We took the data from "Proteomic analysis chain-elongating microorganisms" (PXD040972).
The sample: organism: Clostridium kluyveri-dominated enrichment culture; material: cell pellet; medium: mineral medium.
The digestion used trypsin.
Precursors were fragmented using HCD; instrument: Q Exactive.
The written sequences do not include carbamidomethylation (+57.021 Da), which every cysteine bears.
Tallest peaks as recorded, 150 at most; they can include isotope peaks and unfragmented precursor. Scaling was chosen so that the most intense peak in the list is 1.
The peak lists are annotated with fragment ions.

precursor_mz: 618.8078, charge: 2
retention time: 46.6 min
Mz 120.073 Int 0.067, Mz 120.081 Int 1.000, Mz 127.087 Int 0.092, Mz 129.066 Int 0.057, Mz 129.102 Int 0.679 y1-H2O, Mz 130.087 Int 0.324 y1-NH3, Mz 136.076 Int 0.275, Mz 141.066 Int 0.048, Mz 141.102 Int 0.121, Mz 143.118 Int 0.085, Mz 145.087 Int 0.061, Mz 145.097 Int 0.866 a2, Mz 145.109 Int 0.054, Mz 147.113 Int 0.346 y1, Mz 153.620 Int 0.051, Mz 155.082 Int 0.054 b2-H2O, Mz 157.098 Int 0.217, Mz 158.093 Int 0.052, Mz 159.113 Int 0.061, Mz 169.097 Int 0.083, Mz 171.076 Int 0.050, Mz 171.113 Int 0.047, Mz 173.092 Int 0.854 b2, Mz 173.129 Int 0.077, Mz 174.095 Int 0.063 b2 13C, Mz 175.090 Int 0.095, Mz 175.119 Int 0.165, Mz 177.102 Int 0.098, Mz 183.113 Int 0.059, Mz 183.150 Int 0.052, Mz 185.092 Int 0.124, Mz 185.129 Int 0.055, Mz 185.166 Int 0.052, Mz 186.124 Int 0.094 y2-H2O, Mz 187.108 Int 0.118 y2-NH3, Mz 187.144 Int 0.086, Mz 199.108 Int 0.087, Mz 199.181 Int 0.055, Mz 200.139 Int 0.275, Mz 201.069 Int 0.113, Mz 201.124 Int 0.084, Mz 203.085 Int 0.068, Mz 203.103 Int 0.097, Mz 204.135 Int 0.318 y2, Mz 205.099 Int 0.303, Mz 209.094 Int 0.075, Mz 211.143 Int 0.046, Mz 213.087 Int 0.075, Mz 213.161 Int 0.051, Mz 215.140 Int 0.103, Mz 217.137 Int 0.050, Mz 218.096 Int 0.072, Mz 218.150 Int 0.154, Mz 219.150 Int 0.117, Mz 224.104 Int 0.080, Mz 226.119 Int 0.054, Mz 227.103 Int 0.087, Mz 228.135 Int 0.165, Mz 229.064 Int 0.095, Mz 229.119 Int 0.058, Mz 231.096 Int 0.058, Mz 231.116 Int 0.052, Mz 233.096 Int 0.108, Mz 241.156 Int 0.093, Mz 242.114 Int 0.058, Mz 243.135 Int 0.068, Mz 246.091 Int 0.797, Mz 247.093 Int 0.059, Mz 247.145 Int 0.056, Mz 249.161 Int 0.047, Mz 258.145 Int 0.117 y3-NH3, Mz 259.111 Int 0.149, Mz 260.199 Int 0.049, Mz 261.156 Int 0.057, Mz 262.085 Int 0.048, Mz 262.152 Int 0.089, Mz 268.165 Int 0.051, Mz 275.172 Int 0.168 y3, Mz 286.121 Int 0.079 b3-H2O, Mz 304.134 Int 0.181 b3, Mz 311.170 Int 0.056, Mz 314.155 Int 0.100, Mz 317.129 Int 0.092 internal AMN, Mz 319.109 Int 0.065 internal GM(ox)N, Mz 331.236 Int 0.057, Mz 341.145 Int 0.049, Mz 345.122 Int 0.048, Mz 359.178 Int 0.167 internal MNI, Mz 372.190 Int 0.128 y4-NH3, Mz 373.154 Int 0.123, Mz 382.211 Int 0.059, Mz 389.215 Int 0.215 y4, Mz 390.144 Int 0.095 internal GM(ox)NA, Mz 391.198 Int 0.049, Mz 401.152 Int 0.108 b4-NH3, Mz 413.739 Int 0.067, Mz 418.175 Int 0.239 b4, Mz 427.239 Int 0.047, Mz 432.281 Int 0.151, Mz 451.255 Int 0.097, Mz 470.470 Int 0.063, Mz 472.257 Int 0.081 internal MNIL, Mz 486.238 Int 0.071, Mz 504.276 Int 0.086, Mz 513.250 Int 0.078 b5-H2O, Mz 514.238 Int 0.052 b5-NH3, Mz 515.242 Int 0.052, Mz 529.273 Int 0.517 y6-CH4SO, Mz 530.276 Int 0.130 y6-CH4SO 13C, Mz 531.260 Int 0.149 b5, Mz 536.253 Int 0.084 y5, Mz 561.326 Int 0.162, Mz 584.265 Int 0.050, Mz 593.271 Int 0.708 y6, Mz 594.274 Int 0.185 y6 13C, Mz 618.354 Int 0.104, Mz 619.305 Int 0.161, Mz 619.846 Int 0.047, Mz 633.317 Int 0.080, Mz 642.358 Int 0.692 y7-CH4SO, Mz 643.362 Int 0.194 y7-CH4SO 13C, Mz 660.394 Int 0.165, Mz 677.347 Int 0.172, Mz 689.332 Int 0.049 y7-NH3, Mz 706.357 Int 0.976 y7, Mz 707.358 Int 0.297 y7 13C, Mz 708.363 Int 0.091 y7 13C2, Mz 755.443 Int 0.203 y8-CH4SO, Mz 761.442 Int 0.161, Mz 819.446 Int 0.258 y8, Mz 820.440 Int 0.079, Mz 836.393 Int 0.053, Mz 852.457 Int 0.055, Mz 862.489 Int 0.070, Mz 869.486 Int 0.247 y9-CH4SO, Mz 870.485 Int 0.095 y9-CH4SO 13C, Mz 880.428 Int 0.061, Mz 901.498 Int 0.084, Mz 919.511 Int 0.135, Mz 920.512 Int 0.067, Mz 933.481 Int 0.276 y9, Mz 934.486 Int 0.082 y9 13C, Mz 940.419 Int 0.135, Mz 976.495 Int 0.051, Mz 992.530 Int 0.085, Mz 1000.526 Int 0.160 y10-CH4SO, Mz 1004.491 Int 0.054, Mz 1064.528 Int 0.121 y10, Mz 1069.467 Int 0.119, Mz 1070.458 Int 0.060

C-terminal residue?
Lysine, K.

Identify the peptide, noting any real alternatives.
- TAMNILGM(ox)NAGK, 99%

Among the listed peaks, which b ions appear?
b2, b3, b4 and b5.

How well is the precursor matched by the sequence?
By calculation the m/z is 618.8074, which means an error of +0.7 ppm.

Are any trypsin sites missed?
Zero missed sites.